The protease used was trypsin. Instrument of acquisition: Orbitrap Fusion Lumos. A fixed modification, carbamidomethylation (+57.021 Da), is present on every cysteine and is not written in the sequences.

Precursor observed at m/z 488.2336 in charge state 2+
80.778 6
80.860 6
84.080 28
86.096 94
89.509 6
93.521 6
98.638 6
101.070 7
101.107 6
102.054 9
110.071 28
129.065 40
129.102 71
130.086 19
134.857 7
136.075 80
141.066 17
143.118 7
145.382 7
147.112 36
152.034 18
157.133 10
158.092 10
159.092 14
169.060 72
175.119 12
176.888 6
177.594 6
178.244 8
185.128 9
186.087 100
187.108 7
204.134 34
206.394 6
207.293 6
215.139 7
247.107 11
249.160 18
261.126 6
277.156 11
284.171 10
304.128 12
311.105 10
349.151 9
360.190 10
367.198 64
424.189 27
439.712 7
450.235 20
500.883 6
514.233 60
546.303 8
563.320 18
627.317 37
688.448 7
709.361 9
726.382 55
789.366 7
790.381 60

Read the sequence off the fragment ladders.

Converting the precursor at m/z 488.2336 (2+) to neutral mass gives 974.453 Da.

y series, C-terminal residue first, counted from water plus a proton (19.018):
y1 147.112: +128.094 = K
y2 204.134: +57.022 = G
y3 367.198: +163.064 = Y
y4 514.233: +147.035 = M(+15.99)
y5 627.317: +113.084 = L/I
y6 790.381: +163.064 = Y
From the last y ion to the intact peptide (MH+): 185.08 = a gap that may be A + N, or G + Q (this step gives no order)

b ladder from the N-terminus, baseline proton = 1.007:
b2 186.087: +185.080 = a gap that may be A + N, or G + Q (this step gives no order)
b3 349.151: +163.064 = Y

That gives <gap 185.080>YLM(+15.99)YGK; these steps do not settle the rest. Leu and Ile weigh the same, so both are written L.

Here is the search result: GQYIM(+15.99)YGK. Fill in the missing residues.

Gap 185.080 -> GQ (185.080)
Total: 974.453 Da calculated, 974.453 Da from the precursor.

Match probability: 99%
Assignments:
84.080,K-NH3 immonium
86.096,L/I immonium
101.070,Q immonium
101.107,K immonium
129.102,y1-H2O
130.086,y1-NH3
136.075,Y immonium
147.112,y1
158.092,a2
169.060,b2-NH3
186.087,b2
187.108,y2-NH3
204.134,y2
249.160,internal YI-CO
261.126,internal IM(+15.99)
277.156,internal YI
311.105,internal M(+15.99)Y
349.151,b3
367.198,y3
424.189,internal YIM(+15.99)
450.235,y4-CH4SO
514.233,y4
563.320,y5-CH4SO
627.317,y5
726.382,y6-CH4SO
790.381,y6